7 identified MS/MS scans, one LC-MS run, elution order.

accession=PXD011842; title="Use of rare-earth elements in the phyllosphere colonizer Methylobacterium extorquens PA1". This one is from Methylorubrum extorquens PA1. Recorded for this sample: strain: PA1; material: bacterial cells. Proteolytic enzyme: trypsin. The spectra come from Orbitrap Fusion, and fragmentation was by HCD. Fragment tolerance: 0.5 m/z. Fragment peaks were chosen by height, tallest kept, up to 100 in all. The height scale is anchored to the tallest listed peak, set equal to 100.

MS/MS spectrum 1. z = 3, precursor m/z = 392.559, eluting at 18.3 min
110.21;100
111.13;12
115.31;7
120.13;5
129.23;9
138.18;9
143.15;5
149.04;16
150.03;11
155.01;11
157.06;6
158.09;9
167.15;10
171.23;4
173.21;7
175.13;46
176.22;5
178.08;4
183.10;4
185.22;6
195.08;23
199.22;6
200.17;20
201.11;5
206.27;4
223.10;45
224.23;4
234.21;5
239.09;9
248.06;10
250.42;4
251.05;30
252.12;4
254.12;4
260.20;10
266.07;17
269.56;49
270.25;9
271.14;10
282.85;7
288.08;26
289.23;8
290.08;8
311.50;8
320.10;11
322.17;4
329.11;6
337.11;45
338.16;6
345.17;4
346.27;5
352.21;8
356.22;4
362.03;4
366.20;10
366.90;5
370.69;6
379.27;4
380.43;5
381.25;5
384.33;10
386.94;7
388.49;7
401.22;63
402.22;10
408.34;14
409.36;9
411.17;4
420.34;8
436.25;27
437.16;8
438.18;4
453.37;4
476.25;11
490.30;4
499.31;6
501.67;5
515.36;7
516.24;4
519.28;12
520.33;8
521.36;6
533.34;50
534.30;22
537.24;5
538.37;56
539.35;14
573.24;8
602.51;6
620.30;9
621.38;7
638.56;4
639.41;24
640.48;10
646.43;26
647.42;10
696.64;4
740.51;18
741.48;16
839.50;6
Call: HGAAVTTHLLR
Match probability: 99%
Peak labels:
110.21: imm(H)
401.22: y3
538.37: y4
269.56: b6++ or y4++
175.13: y1
337.11: b4
436.25: b5
288.08: y2
639.41: y5
195.08: b2
740.51: y6
266.07: b3
539.35: y4 13C
519.28: b6-H2O
402.22: y3 13C
640.48: y5 13C
260.20: b6-H2O++
271.14: y2-NH3
167.15: a2
620.30: b7-H2O
158.09: y1-NH3
420.34: y7++
437.16: b5 13C
157.06: y1-H2O
839.50: y7
370.69: y6++
537.24: b6

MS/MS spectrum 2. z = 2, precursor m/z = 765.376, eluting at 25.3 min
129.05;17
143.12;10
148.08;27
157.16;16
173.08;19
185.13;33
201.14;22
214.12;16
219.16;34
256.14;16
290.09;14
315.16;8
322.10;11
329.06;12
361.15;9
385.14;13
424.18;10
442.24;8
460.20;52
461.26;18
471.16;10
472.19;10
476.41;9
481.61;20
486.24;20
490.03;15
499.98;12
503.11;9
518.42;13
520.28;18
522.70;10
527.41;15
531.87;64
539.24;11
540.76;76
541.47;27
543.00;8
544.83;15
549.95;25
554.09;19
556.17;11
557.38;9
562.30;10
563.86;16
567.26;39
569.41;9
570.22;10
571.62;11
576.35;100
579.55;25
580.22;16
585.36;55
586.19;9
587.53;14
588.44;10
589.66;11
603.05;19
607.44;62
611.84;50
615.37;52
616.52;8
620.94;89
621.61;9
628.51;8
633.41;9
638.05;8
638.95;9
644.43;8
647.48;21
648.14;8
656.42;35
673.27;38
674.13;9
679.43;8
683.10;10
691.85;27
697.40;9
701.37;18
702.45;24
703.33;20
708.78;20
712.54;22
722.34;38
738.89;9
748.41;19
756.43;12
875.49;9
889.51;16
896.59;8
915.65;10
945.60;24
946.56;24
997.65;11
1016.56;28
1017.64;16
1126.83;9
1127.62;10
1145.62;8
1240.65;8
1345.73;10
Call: TVEREPPSTTAAAAE
Match probability: 99%
Peak labels:
620.94: b12++
585.36: b11++
615.37: b5
656.42: b13++ or y13-H2O++
219.16: y2
148.08: y1
712.54: b6
201.14: b2
486.24: b4
173.08: a2
290.09: y3
756.43: prec-H2O++
997.65: b9
915.65: y10
361.15: y4
1240.65: b12
616.52: b5 13C
896.59: b8

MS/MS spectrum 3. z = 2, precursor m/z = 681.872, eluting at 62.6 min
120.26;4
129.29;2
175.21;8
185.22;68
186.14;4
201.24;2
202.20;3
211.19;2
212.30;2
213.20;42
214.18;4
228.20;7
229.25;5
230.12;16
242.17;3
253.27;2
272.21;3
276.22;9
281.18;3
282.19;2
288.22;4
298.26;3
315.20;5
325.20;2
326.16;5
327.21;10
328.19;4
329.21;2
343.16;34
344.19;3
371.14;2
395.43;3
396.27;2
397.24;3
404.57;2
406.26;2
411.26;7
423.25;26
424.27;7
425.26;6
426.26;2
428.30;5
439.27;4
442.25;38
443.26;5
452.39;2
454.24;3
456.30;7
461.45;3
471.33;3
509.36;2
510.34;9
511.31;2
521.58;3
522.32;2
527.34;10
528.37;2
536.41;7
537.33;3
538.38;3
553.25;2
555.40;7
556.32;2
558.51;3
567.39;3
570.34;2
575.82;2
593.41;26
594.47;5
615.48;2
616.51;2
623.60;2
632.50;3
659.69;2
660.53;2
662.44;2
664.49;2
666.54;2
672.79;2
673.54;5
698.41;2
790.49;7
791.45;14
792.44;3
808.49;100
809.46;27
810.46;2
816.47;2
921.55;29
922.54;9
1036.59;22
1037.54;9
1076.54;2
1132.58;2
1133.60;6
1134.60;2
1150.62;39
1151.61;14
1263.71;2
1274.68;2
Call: VLNDIQSGIFTR
Match probability: 99%
Peak labels:
808.49: y7
185.22: a2
213.20: b2
1150.62: y10
442.25: b4
921.55: y8
423.25: y3
593.41: y5
1036.59: y9
1151.61: y10 13C
791.45: y7-NH3
527.34: a5
327.21: b3
276.22: y2
1037.54: y9 13C
175.21: y1
790.49: y7-H2O
555.40: b5
536.41: y4
1133.60: y10-NH3
443.26: b4 13C
594.47: y5 13C
120.26: imm(F)
792.44: y7-NH3 13C
632.50: y11++
461.45: y8++
538.38: b5-NH3
662.44: y6-H2O
406.26: y3-NH3
575.82: y10++
1134.60: y10-NH3 13C
1132.58: y10-H2O
556.32: b5 13C

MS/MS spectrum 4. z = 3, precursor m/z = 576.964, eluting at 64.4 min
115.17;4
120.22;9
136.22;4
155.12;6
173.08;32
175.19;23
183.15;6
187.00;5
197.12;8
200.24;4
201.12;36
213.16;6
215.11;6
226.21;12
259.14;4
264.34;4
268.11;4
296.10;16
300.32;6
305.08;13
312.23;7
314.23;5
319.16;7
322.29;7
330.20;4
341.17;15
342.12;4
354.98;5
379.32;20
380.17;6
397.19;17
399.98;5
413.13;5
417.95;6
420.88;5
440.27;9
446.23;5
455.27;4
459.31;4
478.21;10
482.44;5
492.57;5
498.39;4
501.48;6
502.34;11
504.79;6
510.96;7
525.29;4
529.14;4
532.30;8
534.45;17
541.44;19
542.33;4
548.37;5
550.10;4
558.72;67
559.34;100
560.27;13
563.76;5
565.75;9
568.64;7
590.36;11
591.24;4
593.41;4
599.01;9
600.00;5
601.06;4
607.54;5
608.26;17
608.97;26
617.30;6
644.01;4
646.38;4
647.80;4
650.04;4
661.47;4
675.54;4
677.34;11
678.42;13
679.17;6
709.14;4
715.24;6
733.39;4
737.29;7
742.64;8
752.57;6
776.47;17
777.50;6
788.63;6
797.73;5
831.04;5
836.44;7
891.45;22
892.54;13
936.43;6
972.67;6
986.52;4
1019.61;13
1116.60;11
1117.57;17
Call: EAITVVPQDVSMFHR
Match probability: 99%
Peak labels:
558.72: y9++
201.12: b2
173.08: a2
175.19: y1
891.45: y7
608.26: y10++
776.47: y6
397.19: b4-H2O
1019.61: y8
892.54: y7 13C
590.36: y4
677.34: y5
1116.60: y9
120.22: imm(F)
312.23: y2
777.50: y6 13C
183.15: b2-H2O
314.23: b3
446.23: y7++
591.24: y4 13C
459.31: y3

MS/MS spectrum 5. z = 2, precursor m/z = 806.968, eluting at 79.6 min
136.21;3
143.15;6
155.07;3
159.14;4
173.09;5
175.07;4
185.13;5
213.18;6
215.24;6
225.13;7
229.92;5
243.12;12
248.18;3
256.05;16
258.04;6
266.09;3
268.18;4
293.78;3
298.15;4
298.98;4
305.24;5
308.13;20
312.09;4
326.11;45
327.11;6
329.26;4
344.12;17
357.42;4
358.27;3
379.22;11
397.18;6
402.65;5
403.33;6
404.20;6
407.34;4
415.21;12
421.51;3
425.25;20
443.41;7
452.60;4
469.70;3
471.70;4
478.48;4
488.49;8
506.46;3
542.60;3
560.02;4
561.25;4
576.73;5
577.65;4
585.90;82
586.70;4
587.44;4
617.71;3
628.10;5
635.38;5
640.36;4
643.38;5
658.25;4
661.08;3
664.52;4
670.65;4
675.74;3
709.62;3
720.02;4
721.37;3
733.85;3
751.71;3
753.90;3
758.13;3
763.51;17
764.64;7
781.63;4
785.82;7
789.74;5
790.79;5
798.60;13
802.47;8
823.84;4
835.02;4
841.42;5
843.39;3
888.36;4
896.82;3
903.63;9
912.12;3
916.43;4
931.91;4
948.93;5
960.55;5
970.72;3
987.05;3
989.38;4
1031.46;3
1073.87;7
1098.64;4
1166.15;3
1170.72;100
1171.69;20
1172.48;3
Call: ELTVPGLTQSVVLTR
Match probability: 99%
Peak labels:
1170.72: y11
585.90: y11++
326.11: b3-H2O
425.25: b4-H2O
1171.69: y11 13C
344.12: b3
415.21: a4
243.12: b2
903.63: y8
802.47: y7
488.49: y4
225.13: b2-H2O
443.41: b4
215.24: a2
587.44: y5
175.07: y1

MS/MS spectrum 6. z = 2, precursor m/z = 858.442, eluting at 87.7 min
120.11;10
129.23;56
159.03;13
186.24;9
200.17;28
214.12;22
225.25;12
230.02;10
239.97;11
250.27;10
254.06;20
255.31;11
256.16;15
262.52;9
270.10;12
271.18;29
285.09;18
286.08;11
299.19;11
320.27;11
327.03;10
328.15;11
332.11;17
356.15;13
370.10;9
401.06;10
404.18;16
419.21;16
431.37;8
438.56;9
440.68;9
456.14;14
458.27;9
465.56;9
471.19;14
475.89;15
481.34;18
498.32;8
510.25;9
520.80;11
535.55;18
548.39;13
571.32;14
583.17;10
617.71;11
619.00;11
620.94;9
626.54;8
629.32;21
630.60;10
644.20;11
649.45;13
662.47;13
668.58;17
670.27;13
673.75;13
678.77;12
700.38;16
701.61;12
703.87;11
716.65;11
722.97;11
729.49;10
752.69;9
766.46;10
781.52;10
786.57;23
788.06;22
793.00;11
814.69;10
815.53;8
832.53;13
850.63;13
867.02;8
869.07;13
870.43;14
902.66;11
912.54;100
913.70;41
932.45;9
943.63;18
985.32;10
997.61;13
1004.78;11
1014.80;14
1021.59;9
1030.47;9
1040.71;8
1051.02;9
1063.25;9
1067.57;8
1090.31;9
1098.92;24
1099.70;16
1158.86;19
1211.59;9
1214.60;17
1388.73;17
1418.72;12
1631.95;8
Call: AAGVGFDWPDAAQVLAK
Match probability: 99%
Peak labels:
912.54: y9
129.23: y1-H2O
913.70: y9 13C
271.18: a4
200.17: b3
629.32: y6
700.38: y7
356.15: b5
159.03: imm(W)
299.19: b4
328.15: a5
120.11: imm(F)

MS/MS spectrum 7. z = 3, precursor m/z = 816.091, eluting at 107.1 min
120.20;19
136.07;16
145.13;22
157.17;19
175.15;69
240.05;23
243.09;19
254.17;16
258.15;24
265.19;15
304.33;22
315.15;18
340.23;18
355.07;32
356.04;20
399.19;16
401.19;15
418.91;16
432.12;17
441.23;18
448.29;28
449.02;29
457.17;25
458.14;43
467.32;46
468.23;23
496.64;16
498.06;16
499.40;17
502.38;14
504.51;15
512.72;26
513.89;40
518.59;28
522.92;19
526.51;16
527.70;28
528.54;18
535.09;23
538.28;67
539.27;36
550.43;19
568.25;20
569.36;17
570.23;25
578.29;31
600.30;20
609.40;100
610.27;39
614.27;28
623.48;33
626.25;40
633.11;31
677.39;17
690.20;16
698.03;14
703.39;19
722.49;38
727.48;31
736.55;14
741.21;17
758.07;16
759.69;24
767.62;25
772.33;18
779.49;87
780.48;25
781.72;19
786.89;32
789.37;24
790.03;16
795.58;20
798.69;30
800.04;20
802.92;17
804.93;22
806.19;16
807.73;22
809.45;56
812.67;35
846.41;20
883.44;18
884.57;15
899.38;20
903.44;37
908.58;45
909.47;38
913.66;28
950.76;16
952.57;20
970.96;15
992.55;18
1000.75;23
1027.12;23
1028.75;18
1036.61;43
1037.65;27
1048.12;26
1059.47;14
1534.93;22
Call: ATVNAGLQSALEAALQEGLAAYER
Match probability: 99%
Peak labels:
609.40: y5
779.49: y7
175.15: y1
538.28: y4
467.32: y3
908.58: y8
1036.61: y9
610.27: y5 13C
722.49: y6
727.48: a8
578.29: b12++
913.66: b10
1037.65: y9 13C
780.48: y7 13C
767.62: y14++
145.13: a2
304.33: y2
846.41: y16++
157.17: y1-H2O
802.92: y15++
136.07: imm(Y)